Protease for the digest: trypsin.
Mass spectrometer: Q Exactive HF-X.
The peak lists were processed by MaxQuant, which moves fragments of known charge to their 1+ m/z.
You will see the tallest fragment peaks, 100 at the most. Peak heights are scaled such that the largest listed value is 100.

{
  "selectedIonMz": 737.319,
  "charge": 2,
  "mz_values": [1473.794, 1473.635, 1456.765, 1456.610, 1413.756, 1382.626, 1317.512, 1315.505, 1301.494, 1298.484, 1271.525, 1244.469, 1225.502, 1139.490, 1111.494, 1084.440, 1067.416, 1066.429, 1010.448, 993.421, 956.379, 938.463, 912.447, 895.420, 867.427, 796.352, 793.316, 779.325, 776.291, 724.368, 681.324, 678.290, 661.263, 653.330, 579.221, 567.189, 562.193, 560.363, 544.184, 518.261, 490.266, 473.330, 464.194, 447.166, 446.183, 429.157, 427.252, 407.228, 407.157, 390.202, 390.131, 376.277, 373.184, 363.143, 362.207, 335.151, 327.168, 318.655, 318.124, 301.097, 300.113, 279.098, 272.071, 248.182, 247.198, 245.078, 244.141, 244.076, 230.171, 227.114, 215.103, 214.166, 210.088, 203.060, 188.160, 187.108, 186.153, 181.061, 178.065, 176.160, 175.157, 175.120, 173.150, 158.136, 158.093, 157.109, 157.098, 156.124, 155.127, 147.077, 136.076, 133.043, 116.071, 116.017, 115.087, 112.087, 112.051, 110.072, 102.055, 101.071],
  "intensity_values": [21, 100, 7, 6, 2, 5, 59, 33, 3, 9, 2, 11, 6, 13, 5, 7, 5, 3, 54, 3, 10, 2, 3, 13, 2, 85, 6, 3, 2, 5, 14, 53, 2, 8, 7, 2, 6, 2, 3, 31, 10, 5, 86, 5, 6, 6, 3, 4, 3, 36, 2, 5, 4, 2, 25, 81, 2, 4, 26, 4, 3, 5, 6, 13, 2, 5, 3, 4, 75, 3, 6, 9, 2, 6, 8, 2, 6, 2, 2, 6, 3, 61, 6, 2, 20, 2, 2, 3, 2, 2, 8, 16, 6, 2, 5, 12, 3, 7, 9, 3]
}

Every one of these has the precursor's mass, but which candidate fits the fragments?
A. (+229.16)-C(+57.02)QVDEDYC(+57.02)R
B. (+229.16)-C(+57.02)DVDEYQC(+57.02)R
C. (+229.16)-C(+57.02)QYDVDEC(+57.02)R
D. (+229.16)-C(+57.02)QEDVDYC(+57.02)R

C
Ion matches (b and y): 8 for A, 5 for B, 15 for C and 7 for D.

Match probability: 99%
Matched peaks: imm Q = 101.07, imm E = 102.06, imm R-NH3 = 112.09, imm C(cam) = 133.04, imm Y = 136.08, y1-H2O = 157.11, y1-NH3 = 158.09, y1 = 175.12, int. DV-CO = 187.11, int. DV = 215.10, cleaved tag = 230.17, int. DE = 245.08, int. YD = 279.10, y2-NH3 = 318.12, y2 = 335.15, a1 = 362.21, b1 = 390.20, int. QYD = 407.16, y3-H2O = 446.18, y3-NH3 = 447.17, y3 = 464.19, a2 = 490.27, b2 = 518.26, y4-NH3 = 562.19, y4 = 579.22, a3 = 653.33, y5-NH3 = 661.26, y5 = 678.29, b3 = 681.32, y6-NH3 = 776.29, b4-NH3 = 779.33, y6 = 793.32, b4 = 796.35, a5 = 867.43, b5 = 895.42, y7 = 956.38, b6-NH3 = 993.42, b6 = 1010.45, y8-H2O = 1066.43, y8-NH3 = 1067.42, y8 = 1084.44, a7 = 1111.49, b7 = 1139.49, prec = 1473.64